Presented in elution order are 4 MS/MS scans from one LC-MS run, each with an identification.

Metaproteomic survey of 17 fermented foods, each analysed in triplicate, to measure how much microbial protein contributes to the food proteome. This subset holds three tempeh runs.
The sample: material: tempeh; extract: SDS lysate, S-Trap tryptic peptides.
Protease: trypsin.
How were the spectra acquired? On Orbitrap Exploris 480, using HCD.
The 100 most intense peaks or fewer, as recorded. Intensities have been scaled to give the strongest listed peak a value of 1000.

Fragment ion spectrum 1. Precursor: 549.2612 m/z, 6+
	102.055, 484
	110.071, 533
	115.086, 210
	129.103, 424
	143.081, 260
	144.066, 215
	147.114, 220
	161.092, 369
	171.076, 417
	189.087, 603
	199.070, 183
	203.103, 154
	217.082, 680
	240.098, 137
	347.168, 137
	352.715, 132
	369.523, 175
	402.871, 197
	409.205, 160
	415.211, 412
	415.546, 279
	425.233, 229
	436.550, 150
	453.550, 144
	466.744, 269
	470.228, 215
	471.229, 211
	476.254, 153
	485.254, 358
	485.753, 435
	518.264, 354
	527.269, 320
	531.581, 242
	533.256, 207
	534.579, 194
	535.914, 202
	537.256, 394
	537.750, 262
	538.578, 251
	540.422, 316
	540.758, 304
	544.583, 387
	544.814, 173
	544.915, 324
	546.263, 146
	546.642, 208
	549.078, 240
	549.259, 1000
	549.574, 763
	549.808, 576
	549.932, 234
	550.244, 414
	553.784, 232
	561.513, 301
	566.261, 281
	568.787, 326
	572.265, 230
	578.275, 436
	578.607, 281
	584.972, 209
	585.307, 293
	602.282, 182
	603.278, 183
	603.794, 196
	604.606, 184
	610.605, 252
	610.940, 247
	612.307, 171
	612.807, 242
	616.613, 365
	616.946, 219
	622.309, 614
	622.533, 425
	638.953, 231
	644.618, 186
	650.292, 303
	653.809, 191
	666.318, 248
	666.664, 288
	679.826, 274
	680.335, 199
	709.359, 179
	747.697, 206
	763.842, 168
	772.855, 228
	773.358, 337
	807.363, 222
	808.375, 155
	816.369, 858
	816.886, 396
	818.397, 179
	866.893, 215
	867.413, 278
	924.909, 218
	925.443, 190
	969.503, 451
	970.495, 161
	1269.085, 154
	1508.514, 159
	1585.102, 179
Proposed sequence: ENKHTTIAASTSTTDTSDAN(+0.98)HHPTTEHEKK
Reliability: probable, 90%
Precursor error: +4.6 ppm
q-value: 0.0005
Neutral mass: 3289.524 Da
Fragment annotation: 102.055 [a1], 110.071 [H immonium], 129.103 [y1-H2O], 147.114 [y1], 347.168 [b6-H2O++], 369.523 [y9+++], 415.211 [y10+++], 415.546 [y10+++ 13C], 453.550 [y11+++], 476.254 [y8-H2O++], 485.254 [y8++], 485.753 [y8++ 13C], 518.264 [b10-H2O++], 527.269 [b10++], 544.583 [y14+++], 544.915 [y14+++ 13C], 546.263 [precursor-H2O^6], 549.259 [precursor^6], 553.784 [y9++], 568.787 [b11-H2O++], 578.275 [y15+++], 578.607 [y15+++ 13C], 612.307 [b12-H2O++], 612.807 [b12-NH3++], 616.613 [y16+++], 616.946 [y16+++ 13C], 622.309 [y10++], 650.292 [y17+++], 679.826 [y11++], 763.842 [y13-H2O++], 772.855 [y13++], 773.358 [y13++ 13C], 807.363 [y14-H2O++], 816.369 [y14++], 866.893 [y15++], 969.503 [y8]

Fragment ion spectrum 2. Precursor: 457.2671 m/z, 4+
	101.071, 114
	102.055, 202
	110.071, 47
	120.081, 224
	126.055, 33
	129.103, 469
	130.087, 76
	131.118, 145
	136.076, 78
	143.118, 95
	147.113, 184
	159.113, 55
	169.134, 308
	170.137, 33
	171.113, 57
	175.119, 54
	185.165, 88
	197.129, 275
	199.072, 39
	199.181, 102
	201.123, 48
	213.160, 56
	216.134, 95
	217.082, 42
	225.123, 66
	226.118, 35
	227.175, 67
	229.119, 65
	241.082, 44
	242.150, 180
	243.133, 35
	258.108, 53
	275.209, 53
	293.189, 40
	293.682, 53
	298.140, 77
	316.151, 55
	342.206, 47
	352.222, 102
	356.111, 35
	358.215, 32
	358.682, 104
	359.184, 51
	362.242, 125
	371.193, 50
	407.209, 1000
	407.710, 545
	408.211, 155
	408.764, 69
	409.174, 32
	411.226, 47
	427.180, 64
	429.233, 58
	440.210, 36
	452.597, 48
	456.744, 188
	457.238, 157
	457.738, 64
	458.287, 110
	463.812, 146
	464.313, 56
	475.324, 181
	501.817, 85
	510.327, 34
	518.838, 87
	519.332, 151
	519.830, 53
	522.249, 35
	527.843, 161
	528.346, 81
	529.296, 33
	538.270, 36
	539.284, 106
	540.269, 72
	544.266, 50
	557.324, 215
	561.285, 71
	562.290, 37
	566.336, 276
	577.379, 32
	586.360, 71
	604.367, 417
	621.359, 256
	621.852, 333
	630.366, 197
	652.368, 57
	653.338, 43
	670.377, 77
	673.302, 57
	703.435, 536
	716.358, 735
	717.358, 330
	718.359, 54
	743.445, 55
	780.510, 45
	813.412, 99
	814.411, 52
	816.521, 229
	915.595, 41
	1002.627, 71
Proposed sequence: IIN(+0.98)SDEVQSVVRPIKK
Reliability: probable, 90%
Precursor error: +4.6 ppm
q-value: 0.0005
Neutral mass: 1825.039 Da
Fragment annotation: 101.071 [Q immonium], 102.055 [E immonium], 129.103 [y1-H2O], 130.087 [y1-NH3], 147.113 [y1], 199.181 [a2], 227.175 [b2], 275.209 [y2], 342.206 [b3], 362.242 [y6-NH3++], 411.226 [b4-H2O], 429.233 [b4], 463.812 [y8++], 464.313 [y8++ 13C], 518.838 [y9-H2O++], 519.332 [y9-NH3++], 519.830 [y9-NH3++ 13C], 527.843 [y9++], 528.346 [y9++ 13C], 544.266 [b5], 577.379 [y10++], 673.302 [b6]

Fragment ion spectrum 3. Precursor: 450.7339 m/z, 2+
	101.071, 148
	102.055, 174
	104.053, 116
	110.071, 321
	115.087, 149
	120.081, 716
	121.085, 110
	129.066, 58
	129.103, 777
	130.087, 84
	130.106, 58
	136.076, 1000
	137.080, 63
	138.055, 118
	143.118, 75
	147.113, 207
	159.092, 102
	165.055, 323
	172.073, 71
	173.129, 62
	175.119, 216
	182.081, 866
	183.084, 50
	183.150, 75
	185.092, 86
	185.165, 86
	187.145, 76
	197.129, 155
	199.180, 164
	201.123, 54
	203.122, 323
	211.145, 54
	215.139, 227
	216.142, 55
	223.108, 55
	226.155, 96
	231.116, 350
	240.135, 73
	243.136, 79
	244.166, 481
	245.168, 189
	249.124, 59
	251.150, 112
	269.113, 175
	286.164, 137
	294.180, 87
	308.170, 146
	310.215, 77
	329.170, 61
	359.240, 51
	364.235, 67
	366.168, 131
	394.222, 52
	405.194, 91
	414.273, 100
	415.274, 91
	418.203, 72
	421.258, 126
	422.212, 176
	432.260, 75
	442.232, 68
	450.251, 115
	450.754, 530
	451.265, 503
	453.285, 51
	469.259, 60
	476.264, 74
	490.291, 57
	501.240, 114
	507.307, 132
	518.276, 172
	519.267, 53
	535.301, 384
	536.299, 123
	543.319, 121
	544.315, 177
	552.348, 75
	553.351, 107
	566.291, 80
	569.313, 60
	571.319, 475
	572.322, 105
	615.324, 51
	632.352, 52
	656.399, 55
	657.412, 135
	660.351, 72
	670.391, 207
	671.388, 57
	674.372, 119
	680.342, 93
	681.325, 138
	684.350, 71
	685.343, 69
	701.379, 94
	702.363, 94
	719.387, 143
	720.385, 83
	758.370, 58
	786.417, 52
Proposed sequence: NGLHLPSY
Reliability: secure, 99%
Precursor error: +3.5 ppm
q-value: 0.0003
Neutral mass: 899.453 Da
Fragment annotation: 110.071 [H immonium], 136.076 [Y immonium], 137.080 [Y immonium 13C], 172.073 [b2], 182.081 [y1], 183.084 [y1 13C], 269.113 [y2], 308.170 [b6-NH3++], 364.235 [int(LHL)], 366.168 [y3], 394.222 [a4], 405.194 [b4-NH3], 421.258 [int(GLHL)], 422.212 [b4], 507.307 [a5], 518.276 [b5-NH3], 535.301 [b5], 615.324 [b6-NH3], 632.352 [b6], 701.379 [b7-H2O], 702.363 [b7-NH3], 719.387 [b7], 720.385 [b7 13C], 786.417 [y7]

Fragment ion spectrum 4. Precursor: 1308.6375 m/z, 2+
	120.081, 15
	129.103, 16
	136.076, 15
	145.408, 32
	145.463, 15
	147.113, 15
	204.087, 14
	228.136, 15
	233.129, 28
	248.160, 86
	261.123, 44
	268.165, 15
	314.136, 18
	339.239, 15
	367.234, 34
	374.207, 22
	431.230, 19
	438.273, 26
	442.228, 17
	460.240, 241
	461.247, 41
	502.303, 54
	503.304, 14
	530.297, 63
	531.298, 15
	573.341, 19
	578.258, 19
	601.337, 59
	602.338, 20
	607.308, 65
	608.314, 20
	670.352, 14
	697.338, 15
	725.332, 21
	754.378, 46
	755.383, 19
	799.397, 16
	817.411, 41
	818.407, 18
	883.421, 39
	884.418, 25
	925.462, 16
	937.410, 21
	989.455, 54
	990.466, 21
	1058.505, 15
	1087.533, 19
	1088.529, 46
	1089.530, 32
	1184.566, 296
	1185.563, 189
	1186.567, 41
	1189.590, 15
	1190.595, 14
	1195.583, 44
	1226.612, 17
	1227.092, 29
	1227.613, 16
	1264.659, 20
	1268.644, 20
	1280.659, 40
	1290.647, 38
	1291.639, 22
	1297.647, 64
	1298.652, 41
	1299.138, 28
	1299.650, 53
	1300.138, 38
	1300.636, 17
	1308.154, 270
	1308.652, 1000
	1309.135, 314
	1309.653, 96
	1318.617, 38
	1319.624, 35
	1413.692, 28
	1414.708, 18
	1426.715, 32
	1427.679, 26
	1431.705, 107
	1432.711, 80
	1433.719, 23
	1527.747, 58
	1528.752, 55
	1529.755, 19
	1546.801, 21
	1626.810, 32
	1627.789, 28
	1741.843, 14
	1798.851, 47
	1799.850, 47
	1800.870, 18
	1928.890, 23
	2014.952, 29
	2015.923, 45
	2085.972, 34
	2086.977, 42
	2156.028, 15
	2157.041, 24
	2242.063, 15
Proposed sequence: YPIGVASEGDVTELPGFEFFPDTK as its M+1 isotope
Reliability: secure, 99%
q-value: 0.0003
Neutral mass: 2615.260 Da (M+1 peak)
Fragment annotation: 120.081 [F immonium], 129.103 [y1-H2O], 136.076 [Y immonium], 147.113 [y1], 228.136 [int(GVA)], 233.129 [a2], 248.160 [y2], 261.123 [b2], 268.165 [int(PIG)], 314.136 [int(PDT)], 367.234 [int(PIGV)], 374.207 [b3], 431.230 [b4], 438.273 [int(PIGVA)], 442.228 [y4-H2O], 460.240 [y4], 461.247 [y4 13C], 502.303 [a5], 503.304 [a5 13C], 530.297 [b5], 531.298 [b5 13C], 573.341 [a6], 578.258 [int(PGFEF)], 601.337 [b6], 602.338 [b6 13C], 607.308 [y5], 608.314 [y5 13C], 670.352 [b7-H2O], 725.332 [int(PGFEFF)], 754.378 [y6], 755.383 [y6 13C], 799.397 [b8-H2O], 817.411 [b8], 818.407 [b8 13C], 883.421 [y7], 884.418 [y7 13C], 989.455 [b10], 990.466 [b10 13C], 1088.529 [b11], 1089.530 [b11 13C], 1184.566 [y10], 1185.563 [y10 13C], 1186.567 [y10 13C2], 1189.590 [b12], 1190.595 [b12 13C], 1226.612 [y23++], 1297.647 [y11], 1298.652 [y11 13C], 1299.138 [precursor-H2O++], 1299.650 [precursor-H2O++ 13C], 1318.617 [b13], 1319.624 [b13 13C], 1413.692 [b14-H2O], 1431.705 [b14], 1432.711 [b14 13C], 1433.719 [b14 13C2], 1527.747 [y13], 1528.752 [y13 13C], 1529.755 [y13 13C2], 1626.810 [y14], 1741.843 [y15], 1798.851 [y16], 1799.850 [y16 13C], 2014.952 [y18], 2085.972 [y19], 2086.977 [y19 13C], 2156.028 [b20], 2157.041 [b20 13C], 2242.063 [y21]